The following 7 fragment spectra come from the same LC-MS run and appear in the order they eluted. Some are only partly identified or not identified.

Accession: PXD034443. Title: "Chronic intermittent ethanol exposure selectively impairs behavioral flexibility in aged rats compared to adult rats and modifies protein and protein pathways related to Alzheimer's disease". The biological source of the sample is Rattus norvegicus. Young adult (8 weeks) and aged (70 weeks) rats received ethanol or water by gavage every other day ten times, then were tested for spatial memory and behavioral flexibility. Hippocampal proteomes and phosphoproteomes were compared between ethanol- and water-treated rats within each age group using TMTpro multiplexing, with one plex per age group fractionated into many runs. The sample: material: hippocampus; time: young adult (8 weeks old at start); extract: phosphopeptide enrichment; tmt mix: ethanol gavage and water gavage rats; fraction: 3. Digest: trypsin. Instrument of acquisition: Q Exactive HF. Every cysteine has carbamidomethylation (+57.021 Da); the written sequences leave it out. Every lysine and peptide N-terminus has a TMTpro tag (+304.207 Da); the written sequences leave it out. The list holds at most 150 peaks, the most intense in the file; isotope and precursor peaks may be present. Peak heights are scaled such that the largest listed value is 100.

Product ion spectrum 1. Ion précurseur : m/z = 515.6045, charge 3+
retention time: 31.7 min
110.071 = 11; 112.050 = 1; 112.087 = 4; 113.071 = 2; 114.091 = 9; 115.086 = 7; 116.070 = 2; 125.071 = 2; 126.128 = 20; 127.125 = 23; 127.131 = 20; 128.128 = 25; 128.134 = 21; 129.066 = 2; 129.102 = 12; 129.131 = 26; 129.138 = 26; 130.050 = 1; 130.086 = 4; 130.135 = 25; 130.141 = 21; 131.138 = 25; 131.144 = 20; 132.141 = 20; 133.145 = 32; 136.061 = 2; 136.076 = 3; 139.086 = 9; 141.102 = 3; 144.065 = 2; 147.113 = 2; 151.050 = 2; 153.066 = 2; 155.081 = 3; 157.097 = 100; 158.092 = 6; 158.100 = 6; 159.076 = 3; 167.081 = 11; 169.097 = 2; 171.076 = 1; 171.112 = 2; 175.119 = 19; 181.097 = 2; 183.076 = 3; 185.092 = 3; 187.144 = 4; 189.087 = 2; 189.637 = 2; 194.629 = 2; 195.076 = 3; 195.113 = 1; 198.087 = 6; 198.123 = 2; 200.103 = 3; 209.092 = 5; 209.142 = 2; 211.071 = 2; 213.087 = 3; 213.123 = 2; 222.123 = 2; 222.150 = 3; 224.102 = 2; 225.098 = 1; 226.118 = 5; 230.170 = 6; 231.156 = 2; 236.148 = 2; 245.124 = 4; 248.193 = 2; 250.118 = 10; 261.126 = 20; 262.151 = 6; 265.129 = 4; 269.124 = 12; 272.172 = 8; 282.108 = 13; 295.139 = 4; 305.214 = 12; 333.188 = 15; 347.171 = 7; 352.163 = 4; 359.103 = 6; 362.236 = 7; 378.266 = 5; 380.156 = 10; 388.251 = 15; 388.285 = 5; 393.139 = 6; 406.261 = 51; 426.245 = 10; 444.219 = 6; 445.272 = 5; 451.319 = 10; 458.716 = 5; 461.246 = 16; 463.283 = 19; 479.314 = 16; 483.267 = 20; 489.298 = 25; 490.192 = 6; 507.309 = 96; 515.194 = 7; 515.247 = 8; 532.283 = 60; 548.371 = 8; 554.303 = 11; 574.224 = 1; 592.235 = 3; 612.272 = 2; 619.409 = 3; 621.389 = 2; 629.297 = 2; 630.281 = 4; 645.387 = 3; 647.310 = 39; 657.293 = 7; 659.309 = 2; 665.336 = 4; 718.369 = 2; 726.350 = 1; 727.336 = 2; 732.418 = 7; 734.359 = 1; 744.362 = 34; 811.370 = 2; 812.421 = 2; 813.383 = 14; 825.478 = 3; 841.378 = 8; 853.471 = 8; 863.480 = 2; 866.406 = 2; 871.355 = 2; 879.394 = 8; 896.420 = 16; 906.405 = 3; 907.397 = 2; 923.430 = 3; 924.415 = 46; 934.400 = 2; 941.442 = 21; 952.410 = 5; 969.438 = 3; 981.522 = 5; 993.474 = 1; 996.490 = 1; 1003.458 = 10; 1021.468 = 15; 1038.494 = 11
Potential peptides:
- TTPQS(-18.01)PDAQASR [highly likely]
Calculated mass: 1543.7915 Da
Precursor error: +0.1 ppm
Annotated peaks: 175.119: y1, 262.151: y2, 333.188: y3, 461.246: y4, 532.283: y5, 647.310: y6, 744.362: y7, 813.383: y8, 941.442: y9, 1038.494: y10, 406.261: b1, 507.309: b2, 732.418: b4, 158.092: y1-17, 245.124: y2-17, 444.219: y4-17, 222.123: y4-18^2, 629.297: y6-18, 630.281: y6-17, 726.350: y7-18, 727.336: y7-17, 923.430: y9-18, 924.415: y9-17, 1021.468: y10-17, 489.298: b2-18, 996.490: b7-17, 378.266: a1, 479.314: a2, 139.086: S(-18.01)P-28 internal, 159.076: AS internal, 167.081: S(-18.01)P internal, 185.092: PD-28 internal, 198.087: QS(-18.01) internal, 198.123: PQ-28 internal, 200.103: AQ internal, 213.087: PD internal, 226.118: PQ internal, 282.108: S(-18.01)PD internal, 295.139: PQS(-18.01) internal, 112.087: Imm-R-17, 305.214: tag ion, 126.128: reporter, 127.125: reporter, 127.131: reporter, 128.128: reporter, 128.134: reporter, 129.131: reporter, 129.138: reporter, 130.135: reporter, 130.141: reporter, 131.138: reporter, 131.144: reporter, 132.141: reporter, 133.145: reporter

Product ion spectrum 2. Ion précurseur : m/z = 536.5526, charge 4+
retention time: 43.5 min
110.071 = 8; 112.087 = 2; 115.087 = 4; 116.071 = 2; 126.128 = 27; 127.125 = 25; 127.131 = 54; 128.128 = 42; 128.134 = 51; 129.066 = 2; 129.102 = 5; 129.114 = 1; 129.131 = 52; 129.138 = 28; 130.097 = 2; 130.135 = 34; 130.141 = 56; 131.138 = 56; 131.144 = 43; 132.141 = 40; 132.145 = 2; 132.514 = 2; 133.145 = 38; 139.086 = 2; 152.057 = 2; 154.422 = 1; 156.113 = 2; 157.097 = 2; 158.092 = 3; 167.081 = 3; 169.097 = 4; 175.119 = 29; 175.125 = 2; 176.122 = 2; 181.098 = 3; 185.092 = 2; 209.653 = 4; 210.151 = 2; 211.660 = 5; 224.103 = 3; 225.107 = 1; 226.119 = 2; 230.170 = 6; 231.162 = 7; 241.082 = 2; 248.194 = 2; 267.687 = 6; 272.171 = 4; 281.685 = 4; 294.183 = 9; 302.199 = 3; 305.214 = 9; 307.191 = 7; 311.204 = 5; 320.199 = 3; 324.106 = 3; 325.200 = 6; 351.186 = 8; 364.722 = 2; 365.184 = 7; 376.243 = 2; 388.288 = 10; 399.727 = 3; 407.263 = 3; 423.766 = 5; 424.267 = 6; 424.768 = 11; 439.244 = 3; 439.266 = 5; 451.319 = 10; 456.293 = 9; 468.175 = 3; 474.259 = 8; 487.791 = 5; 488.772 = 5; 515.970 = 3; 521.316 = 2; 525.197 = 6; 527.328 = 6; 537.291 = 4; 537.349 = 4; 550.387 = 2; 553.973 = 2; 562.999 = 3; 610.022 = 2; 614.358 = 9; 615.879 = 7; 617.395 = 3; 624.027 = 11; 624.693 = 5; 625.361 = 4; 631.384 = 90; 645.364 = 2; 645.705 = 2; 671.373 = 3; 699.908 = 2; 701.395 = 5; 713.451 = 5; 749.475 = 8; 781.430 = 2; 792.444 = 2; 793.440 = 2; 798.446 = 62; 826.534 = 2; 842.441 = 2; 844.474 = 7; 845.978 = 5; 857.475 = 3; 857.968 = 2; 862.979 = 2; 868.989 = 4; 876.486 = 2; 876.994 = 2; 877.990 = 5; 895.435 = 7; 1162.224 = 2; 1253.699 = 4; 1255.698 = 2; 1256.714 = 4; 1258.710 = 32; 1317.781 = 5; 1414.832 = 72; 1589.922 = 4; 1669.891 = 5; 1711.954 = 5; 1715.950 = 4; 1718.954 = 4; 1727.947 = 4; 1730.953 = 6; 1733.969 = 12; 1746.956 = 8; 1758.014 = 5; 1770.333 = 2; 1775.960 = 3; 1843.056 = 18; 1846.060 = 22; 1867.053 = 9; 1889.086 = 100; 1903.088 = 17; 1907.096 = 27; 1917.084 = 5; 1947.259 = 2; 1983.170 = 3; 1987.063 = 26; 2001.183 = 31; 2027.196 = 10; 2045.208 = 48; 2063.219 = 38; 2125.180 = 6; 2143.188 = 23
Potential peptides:
- RTS(+79.97)PSKPSSAPALR [almost certain]
Calculated mass: 2142.1807 Da
Precursor error: +0.3 ppm
Annotated peaks: 175.119: y1, 456.293: y4, 527.328: y5, 614.358: y6, 701.395: y7, 798.446: y8, 399.727: y8^2, 615.879: y9^2, 1317.781: y10, 1414.832: y11, 231.162: b1^2, 281.685: b2^2, 365.184: b3^2, 158.092: y1-17, 439.266: y4-17, 631.384: b3-98, 364.722: b4-98^2, 895.435: b5-18, 1589.922: b10-98, 1669.891: b10-18, 1758.014: b12-98, 2143.188: parent, 617.395: PSK internal, 112.087: Imm-R-17, 129.114: Imm-R, 305.214: tag ion, 126.128: reporter, 127.125: reporter, 127.131: reporter, 128.128: reporter, 128.134: reporter, 129.131: reporter, 129.138: reporter, 130.135: reporter, 130.141: reporter, 131.138: reporter, 131.144: reporter, 132.141: reporter, 132.145: reporter, 133.145: reporter, 176.122: y1 iso1

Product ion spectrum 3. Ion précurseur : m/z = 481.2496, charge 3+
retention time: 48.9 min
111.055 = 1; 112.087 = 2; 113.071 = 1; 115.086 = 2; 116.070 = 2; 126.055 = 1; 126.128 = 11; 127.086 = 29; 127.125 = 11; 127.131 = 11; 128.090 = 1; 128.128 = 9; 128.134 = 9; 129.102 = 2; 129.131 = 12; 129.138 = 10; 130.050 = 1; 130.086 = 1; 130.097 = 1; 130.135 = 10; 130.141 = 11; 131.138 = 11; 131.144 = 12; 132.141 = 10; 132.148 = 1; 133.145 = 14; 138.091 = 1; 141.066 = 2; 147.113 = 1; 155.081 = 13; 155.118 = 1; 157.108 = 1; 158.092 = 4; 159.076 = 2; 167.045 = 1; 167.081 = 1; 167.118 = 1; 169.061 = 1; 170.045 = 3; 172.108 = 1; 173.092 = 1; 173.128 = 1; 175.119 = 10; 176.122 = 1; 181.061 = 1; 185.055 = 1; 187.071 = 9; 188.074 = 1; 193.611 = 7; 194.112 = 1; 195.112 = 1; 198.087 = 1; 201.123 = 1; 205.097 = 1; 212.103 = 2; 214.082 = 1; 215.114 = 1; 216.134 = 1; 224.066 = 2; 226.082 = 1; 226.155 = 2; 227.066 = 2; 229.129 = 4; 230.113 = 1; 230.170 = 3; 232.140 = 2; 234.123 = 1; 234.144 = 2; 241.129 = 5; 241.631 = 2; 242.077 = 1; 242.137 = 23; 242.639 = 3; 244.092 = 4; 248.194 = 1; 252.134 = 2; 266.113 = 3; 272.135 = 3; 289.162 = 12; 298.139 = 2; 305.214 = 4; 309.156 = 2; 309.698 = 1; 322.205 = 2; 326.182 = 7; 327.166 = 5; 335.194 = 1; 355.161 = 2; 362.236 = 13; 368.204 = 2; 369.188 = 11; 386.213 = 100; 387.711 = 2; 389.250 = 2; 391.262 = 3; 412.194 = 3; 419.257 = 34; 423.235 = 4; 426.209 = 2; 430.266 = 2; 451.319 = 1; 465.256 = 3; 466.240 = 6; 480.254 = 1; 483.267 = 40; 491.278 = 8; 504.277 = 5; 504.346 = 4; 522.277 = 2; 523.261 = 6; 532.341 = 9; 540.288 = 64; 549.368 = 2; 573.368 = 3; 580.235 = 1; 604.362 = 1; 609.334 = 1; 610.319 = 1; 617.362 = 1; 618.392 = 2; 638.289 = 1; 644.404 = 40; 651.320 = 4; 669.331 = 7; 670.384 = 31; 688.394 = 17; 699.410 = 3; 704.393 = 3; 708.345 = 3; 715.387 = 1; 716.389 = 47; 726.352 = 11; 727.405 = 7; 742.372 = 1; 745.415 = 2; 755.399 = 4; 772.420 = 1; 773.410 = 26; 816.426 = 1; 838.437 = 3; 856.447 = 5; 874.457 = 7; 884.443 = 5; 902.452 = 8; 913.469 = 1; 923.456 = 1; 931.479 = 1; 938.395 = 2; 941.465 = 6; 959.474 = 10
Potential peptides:
- GGLS(-18.01)DGEGPPGGR [more likely than not]
- GGLSD(-18.01)GEGPPGGR [less likely]
Annotated peaks under the best match: 175.119: y1, 232.140: y2, 289.162: y3, 386.213: y4, 193.611: y4^2, 483.267: y5, 242.137: y5^2, 540.288: y6, 669.331: y7, 726.352: y8, 362.236: b1, 419.257: b2, 532.341: b3, 716.389: b5, 773.410: b6, 902.452: b7, 959.474: b8, 157.108: y1-18, 158.092: y1-17, 215.114: y2-17, 272.135: y3-17, 368.204: y4-18, 369.188: y4-17, 466.240: y5-17, 523.261: y6-17, 651.320: y7-18, 708.345: y8-18, 755.399: b6-18, 884.443: b7-18, 941.465: b8-18, 391.262: a2, 504.346: a3, 688.394: a5, 745.415: a6, 874.457: a7, 931.479: a8, 127.086: GP-28 internal, 155.081: GP internal, 159.076: GE-28 internal, 167.045: S(-18.01)D-18 internal, 167.118: PP-28 internal, 169.061: GE-18 internal, 185.055: S(-18.01)D internal, 187.071: GE internal, 195.112: PP internal, 212.103: PGG internal, 224.066: S(-18.01)DG-18 internal, 226.082: GEG-18 internal, 242.077: S(-18.01)DG internal, 244.092: GEG internal, 252.134: GPP internal, 298.139: LS(-18.01)D internal, 309.156: GPPG internal, 355.161: GLS(-18.01)D internal, 112.087: Imm-R-17, 305.214: tag ion, 126.128: reporter, 127.125: reporter, 127.131: reporter, 128.128: reporter, 128.134: reporter, 129.131: reporter, 129.138: reporter, 130.135: reporter, 130.141: reporter, 131.138: reporter, 131.144: reporter, 132.141: reporter, 132.148: reporter, 133.145: reporter, 128.090: GP-28 internal iso1, 176.122: y1 iso1, 188.074: GE internal iso1, 194.112: y4^2 iso1, 242.639: y5^2 iso1

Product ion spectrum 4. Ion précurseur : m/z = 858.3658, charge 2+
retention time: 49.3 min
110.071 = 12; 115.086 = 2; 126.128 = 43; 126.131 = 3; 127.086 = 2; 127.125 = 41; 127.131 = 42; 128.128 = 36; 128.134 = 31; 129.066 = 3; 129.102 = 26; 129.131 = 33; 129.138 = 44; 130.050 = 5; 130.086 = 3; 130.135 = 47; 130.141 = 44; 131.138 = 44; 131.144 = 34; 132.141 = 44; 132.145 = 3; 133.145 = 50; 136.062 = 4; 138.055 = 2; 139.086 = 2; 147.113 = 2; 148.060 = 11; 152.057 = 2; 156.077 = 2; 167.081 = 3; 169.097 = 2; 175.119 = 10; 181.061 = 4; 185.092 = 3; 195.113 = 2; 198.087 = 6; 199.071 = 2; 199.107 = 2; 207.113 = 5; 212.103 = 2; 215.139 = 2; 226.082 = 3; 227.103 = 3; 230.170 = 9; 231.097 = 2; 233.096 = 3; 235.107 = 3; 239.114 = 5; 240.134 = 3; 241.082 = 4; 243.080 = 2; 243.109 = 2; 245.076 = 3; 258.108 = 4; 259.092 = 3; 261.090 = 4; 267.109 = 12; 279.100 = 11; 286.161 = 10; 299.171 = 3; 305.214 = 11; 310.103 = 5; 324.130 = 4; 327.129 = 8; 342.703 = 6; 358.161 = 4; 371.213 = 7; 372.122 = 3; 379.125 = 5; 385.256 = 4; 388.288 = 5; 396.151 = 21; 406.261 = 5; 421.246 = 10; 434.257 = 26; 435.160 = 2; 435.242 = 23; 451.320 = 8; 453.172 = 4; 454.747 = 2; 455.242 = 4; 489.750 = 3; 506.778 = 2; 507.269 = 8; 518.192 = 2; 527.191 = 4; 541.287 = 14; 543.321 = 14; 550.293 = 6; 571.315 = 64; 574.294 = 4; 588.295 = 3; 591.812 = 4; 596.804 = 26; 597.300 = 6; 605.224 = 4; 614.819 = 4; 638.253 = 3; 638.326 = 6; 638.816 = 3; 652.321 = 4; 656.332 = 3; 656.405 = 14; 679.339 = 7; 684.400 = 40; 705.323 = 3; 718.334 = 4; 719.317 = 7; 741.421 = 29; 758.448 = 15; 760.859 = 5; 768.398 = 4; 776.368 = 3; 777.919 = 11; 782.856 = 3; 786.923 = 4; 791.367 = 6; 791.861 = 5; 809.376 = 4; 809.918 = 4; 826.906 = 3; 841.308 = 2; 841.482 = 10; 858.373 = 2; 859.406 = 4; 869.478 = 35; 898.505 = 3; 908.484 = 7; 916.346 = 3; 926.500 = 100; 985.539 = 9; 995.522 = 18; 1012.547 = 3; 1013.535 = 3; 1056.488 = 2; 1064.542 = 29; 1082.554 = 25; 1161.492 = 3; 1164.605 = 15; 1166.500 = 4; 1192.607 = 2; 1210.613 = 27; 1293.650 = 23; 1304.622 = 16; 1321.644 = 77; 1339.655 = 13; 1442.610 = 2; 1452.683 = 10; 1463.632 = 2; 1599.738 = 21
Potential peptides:
- EHLGQGSS(+79.97)QEME [almost certain]
Calculated mass: 1714.7194 Da
Precursor error: -1.4 ppm
Annotated peaks: 148.060: y1, 279.100: y2, 434.257: b1, 571.315: b2, 684.400: b3, 741.421: b4, 869.478: b5, 926.500: b6, 1013.535: b7, 507.269: b7^2, 719.317: b10^2, 130.050: y1-18, 261.090: y2-18, 518.192: y4-18, 605.224: y5-98, 908.484: b6-18, 454.747: b6-18^2, 455.242: b6-17^2, 995.522: b7-18, 1082.554: b8-98, 1210.613: b9-98, 1339.655: b10-98, 406.261: a1, 543.321: a2, 656.405: a3, 841.482: a5, 898.505: a6, 985.539: a7, 809.376: parent-98^2, 243.109: GQG internal, 258.108: QE internal, 299.171: LGQ internal, 110.071: Imm-H, 305.214: tag ion, 126.128: reporter, 126.131: reporter, 127.125: reporter, 127.131: reporter, 128.128: reporter, 128.134: reporter, 129.131: reporter, 129.138: reporter, 130.135: reporter, 130.141: reporter, 131.138: reporter, 131.144: reporter, 132.141: reporter, 132.145: reporter, 133.145: reporter

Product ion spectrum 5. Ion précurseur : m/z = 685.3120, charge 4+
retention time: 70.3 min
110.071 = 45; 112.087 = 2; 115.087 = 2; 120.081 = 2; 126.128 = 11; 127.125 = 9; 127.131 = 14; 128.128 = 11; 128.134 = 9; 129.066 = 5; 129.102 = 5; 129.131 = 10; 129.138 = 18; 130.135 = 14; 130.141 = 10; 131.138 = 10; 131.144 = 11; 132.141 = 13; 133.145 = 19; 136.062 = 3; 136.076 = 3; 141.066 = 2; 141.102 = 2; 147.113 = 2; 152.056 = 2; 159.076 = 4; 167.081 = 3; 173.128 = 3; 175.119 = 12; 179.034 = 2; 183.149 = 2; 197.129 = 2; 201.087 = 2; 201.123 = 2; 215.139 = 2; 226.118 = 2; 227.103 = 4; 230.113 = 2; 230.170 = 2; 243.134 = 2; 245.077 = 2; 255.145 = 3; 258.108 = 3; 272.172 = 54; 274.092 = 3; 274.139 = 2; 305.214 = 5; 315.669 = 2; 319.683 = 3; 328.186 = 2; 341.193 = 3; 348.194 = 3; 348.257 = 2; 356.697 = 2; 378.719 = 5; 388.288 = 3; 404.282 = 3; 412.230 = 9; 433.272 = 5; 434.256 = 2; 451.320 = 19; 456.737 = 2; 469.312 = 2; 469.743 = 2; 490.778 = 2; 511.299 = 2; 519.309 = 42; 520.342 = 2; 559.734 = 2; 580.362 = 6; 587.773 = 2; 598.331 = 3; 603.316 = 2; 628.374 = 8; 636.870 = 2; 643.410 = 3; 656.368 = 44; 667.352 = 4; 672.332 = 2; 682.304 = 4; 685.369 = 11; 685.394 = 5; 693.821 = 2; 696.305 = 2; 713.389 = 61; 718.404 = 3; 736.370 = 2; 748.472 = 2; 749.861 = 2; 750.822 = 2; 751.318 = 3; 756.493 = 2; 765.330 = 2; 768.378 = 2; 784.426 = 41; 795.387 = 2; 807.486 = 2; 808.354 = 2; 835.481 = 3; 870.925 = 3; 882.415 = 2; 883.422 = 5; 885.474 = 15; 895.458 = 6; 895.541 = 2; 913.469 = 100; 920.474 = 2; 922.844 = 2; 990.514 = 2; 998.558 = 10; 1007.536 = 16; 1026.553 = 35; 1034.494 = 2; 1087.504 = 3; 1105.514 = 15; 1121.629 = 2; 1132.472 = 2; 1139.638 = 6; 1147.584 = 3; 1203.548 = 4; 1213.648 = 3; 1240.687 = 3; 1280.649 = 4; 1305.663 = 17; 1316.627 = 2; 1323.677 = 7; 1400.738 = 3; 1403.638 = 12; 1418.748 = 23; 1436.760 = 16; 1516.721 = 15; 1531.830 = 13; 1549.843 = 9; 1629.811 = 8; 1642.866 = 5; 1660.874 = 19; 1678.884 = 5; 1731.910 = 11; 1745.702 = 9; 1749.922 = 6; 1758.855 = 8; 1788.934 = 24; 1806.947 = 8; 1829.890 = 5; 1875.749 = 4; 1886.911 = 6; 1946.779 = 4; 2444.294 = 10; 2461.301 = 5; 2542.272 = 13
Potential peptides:
- VDHGAEIITQS(+79.97)PSRS(+79.97)SVAS(+79.97)PR [about even]
- VDHGAEIITQS(+79.97)PS(+79.97)RSSVAS(+79.97)PR [about even]
Annotated peaks under the best match: 175.119: y1, 272.172: y2, 696.305: y6, 404.282: b1, 519.309: b2, 656.368: b3, 713.389: b4, 784.426: b5, 913.469: b6, 1026.553: b7, 1139.638: b8, 1240.687: b9, 768.378: b11^2, 255.145: y2-17, 341.193: y3-98, 412.230: y4-98, 511.299: y5-98, 598.331: y6-98, 765.330: y7-98, 1105.514: y10-98, 751.318: y13-98^2, 319.683: b3-18^2, 348.194: b4-18^2, 895.458: b6-18, 1121.629: b8-18, 628.374: a3, 685.394: a4, 885.474: a6, 998.558: a7, 129.066: GA internal, 197.129: IT-18 internal, 201.087: AE internal, 215.139: IT internal, 230.113: TQ internal, 243.134: EI internal, 258.108: GAE internal, 110.071: Imm-H, 112.087: Imm-R-17, 305.214: tag ion, 126.128: reporter, 127.125: reporter, 127.131: reporter, 128.128: reporter, 128.134: reporter, 129.131: reporter, 129.138: reporter, 130.135: reporter, 130.141: reporter, 131.138: reporter, 131.144: reporter, 132.141: reporter, 133.145: reporter

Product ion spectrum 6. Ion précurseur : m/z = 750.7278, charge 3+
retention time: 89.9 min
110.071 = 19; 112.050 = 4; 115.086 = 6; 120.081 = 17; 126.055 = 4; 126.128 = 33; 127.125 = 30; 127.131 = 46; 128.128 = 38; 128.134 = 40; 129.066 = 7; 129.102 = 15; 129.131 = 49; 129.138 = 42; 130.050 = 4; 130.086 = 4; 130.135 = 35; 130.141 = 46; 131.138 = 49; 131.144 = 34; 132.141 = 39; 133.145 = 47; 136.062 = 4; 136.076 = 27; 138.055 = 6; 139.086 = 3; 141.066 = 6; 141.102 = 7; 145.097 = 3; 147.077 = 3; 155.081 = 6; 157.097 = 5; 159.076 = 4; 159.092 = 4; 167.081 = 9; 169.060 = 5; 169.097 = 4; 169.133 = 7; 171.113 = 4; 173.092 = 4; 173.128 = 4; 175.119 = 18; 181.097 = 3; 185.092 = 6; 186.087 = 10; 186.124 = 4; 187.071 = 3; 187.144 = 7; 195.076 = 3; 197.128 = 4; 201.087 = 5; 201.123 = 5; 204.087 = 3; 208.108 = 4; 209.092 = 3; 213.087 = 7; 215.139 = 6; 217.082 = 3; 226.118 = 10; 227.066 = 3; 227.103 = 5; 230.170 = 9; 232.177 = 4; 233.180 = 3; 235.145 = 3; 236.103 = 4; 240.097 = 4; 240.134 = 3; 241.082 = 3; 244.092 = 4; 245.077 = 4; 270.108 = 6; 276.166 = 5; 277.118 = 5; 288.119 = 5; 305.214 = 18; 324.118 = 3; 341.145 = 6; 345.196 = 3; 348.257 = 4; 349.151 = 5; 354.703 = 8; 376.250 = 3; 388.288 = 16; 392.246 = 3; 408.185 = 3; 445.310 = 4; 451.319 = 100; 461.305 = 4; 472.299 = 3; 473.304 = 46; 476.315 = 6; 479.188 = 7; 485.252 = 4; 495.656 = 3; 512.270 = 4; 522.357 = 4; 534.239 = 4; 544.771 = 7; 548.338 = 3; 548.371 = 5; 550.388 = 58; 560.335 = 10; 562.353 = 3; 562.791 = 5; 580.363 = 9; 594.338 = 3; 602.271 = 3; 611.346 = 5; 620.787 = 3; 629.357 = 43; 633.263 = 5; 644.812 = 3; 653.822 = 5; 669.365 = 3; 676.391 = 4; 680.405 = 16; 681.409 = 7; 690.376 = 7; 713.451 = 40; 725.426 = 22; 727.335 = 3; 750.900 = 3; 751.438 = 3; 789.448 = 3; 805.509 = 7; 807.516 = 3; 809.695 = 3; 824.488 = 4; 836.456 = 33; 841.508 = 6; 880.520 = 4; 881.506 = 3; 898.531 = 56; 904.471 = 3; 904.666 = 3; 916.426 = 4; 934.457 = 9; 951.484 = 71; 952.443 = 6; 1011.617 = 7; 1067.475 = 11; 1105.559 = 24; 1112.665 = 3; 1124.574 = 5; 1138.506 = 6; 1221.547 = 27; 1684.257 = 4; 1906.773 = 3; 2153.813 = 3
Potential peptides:
- PASS(+79.97)PQDATIGQYVK [almost certain]
Calculated mass: 2249.1590 Da
Precursor error: +1.1 ppm
Annotated peaks: 451.319: y1, 550.388: y2, 713.451: y3, 841.508: y4, 898.531: y5, 1011.617: y6, 1112.665: y7, 473.304: b2, 560.335: b3, 727.335: b4, 952.443: b6, 1067.475: b7, 1138.506: b8, 824.488: y4-17, 881.506: y5-17, 629.357: b4-98, 1221.547: b9-18, 445.310: a2, 141.066: AS-18 internal, 145.097: AT-28 internal, 155.081: AT-18 internal, 159.076: AS internal, 171.113: IG internal, 173.092: AT internal, 186.087: GQ internal, 187.071: DA internal, 187.144: TI-28 internal, 197.128: TI-18 internal, 215.139: TI internal, 226.118: PQ internal, 244.092: QD internal, 270.108: DAT-18 internal, 288.119: DAT internal, 341.145: PQD internal, 349.151: GQY internal, 136.076: Imm-Y, 305.214: tag ion, 126.128: reporter, 127.125: reporter, 127.131: reporter, 128.128: reporter, 128.134: reporter, 129.131: reporter, 129.138: reporter, 130.135: reporter, 130.141: reporter, 131.138: reporter, 131.144: reporter, 132.141: reporter, 133.145: reporter

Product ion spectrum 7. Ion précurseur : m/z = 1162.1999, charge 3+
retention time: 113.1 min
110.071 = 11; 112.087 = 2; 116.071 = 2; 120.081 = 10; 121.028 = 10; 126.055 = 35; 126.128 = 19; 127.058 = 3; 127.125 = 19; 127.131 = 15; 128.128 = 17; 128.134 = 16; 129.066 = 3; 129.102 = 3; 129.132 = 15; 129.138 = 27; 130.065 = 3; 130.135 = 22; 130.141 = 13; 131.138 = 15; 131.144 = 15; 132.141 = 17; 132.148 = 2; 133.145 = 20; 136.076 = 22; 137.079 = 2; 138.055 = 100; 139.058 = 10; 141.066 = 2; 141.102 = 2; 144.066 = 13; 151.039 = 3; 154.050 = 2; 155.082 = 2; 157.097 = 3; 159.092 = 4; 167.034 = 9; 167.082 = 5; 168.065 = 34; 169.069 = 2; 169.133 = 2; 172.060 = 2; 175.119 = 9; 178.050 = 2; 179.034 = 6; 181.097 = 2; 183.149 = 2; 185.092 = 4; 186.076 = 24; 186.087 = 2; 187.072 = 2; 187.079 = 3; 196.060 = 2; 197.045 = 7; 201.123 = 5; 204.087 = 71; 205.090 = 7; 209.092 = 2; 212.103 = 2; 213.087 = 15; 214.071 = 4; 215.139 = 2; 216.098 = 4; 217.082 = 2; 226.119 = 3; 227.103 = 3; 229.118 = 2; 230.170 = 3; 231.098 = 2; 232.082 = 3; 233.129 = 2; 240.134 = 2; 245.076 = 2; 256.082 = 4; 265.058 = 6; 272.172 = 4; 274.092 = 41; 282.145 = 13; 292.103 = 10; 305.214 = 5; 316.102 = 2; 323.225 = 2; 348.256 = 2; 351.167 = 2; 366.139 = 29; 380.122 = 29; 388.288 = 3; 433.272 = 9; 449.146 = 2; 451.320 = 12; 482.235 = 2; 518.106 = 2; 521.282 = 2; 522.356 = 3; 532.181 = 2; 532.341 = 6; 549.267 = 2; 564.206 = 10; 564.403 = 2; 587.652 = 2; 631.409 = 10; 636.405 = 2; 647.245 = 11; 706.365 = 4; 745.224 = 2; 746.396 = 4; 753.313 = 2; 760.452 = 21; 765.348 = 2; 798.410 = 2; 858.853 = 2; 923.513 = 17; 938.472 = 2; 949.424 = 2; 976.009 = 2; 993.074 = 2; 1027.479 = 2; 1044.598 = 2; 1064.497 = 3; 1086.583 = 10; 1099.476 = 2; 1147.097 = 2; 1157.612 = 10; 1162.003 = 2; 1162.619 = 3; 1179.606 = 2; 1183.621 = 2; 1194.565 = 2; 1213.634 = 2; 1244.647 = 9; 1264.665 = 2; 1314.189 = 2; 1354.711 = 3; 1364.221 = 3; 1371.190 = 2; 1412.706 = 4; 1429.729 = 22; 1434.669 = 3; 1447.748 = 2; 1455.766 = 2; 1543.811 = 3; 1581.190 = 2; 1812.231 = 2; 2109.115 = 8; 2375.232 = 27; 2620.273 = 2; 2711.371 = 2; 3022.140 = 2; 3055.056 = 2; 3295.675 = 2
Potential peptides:
- QVVEYYASQGIS(+79.97)PGAPRPSTPAVT(+79.97)PSPS(+79.97)P [about even]
- QVVEYYASQGIS(+79.97)PGAPRPSTPAVTPS(+79.97)PS(+79.97)P [less likely]
- QVVEYYASQGISPGAPRPST(+79.97)PAVT(+79.97)PSPS(+79.97)P [less likely]
- QVVEYYASQGISPGAPRPS(+79.97)TPAVT(+79.97)PSPS(+79.97)P [less likely]
Annotated peaks under the best match: 116.071: y1, 380.122: y3, 564.206: y5, 745.224: y6, 433.272: b1, 532.341: b2, 631.409: b3, 760.452: b4, 923.513: b5, 1086.583: b6, 1157.612: b7, 1244.647: b8, 1429.729: b10, 185.092: y2-98, 265.058: y2-18, 282.145: y3-98, 449.146: y4-18, 647.245: y6-98, 1412.706: b10-17, 2375.232: b20-98, 226.119: PGA internal, 112.087: Imm-R-17, 136.076: Imm-Y, 305.214: tag ion, 126.128: reporter, 127.125: reporter, 127.131: reporter, 128.128: reporter, 128.134: reporter, 129.132: reporter, 129.138: reporter, 130.135: reporter, 130.141: reporter, 131.138: reporter, 131.144: reporter, 132.141: reporter, 132.148: reporter, 133.145: reporter, 137.079: Imm-Y iso1